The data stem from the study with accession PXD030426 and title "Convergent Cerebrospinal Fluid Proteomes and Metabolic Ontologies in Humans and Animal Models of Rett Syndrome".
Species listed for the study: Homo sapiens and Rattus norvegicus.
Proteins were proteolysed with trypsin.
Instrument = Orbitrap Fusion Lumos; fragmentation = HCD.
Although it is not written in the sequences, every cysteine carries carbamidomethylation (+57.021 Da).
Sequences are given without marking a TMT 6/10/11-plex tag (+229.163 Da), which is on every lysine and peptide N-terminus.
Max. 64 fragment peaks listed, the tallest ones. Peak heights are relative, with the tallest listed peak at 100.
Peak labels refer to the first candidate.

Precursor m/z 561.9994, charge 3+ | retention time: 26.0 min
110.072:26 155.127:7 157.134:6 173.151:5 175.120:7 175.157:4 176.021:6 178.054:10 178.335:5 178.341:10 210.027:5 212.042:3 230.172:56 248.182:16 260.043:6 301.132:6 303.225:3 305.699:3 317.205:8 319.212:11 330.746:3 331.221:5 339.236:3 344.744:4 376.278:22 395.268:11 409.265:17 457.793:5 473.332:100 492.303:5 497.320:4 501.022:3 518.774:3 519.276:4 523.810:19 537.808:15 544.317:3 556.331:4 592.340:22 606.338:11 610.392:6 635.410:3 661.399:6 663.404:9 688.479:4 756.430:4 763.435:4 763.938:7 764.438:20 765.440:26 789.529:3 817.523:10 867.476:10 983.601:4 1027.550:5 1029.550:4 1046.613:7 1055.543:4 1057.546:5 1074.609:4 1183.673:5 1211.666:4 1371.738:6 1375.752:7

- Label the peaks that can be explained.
  y1 = 376.28; y2 = 473.33; y3 = 610.39; y3²⁺ = 305.70; y5 = 867.48; b1 = 331.22; b2 = 688.48; b2²⁺ = 344.74; b3 = 817.52; b3²⁺ = 409.27; b4²⁺ = 457.79; b5 = 1074.61; b5²⁺ = 537.81; b6 = 1211.67; b6²⁺ = 606.34; a1 = 303.23; a3 = 789.53; a5 = 1046.61; a6 = 1183.67; prec-NH3³⁺ = 556.33; imm H = 110.07; tag ion = 230.17

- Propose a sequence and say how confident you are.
  TKEPCHPK
Posterior probability: 0.99

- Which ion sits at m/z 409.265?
  Identity of m/z 409.265: b3²⁺ - the first 3 residues (TKE), charge 2+.

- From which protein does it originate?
  Cornifin-A (SPRR1A, P35321, Homo sapiens), residues 37 to 44; it is shared, with other genes numbering 1.

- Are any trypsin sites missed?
  The chain stayed uncut after K2, which makes 1.